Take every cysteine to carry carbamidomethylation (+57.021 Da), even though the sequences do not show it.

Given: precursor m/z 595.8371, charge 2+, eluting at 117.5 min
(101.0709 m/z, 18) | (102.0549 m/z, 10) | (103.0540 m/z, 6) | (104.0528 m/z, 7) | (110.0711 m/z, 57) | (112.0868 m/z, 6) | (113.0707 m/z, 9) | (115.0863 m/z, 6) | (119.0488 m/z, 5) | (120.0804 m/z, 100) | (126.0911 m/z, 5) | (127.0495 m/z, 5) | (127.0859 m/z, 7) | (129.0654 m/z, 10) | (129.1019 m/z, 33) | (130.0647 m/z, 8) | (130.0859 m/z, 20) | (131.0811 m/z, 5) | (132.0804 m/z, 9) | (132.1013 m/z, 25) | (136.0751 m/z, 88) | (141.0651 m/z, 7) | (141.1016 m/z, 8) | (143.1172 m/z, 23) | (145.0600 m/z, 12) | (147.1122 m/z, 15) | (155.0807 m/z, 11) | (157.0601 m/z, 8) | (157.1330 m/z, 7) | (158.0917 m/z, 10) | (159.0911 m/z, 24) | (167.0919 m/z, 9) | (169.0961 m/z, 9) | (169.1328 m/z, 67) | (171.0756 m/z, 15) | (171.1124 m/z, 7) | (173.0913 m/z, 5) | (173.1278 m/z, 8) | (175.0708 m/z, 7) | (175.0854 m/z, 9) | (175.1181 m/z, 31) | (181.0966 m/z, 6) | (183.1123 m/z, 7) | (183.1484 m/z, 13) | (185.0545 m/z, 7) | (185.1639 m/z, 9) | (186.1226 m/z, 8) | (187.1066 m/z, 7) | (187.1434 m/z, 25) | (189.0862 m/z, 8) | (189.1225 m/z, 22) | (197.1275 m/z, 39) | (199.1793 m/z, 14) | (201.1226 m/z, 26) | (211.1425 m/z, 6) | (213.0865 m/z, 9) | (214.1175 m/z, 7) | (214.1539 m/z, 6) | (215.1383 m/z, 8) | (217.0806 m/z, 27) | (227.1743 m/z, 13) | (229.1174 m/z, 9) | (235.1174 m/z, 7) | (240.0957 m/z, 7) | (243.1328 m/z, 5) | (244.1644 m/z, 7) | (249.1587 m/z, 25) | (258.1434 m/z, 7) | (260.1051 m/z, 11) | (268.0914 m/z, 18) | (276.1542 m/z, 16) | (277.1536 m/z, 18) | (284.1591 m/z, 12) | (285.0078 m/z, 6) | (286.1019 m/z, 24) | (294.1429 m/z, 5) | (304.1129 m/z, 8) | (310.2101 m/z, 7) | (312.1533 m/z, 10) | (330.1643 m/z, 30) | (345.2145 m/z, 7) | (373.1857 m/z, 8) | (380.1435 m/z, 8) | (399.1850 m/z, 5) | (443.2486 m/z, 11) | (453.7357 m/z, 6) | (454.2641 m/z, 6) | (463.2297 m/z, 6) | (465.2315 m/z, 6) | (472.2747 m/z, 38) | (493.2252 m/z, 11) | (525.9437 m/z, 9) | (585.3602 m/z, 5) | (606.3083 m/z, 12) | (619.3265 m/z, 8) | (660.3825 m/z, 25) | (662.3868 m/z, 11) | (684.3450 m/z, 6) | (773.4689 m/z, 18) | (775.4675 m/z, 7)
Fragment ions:
ion	m/z
y1	132.1013
y2	189.1225
y3	276.1542
y5	472.2747
y6	585.3602
b2	217.0806
b3	330.1643
b4	443.2486
b5	606.3083
y2-18	171.1124
y3-18	258.1434
y5-18	454.2641
b3-18	312.1533
a2	189.0862
int PVS	284.1591
int IPV	310.2101
immonium Y	136.0751
Proposed peptides:
1. TDIIYIPVSGL (99%)
Calculated monoisotopic mass: 1189.6594 Da
Precursor error: +0.2 ppm
Bond coverage: 8 of 10
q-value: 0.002
Order not fixed by the main ion series: T1-D2, P7-V8

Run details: Sampled organism(s): Brugia malayi. The sample: material: microfilariae; time: microfilariae; treatment: PNGase F deglycosylation in 18O water; extract: total tryptic peptides (no enrichment). Proteins were digested with trypsin. The mass spectrometer used was Q Exactive, with HCD as the fragmentation method.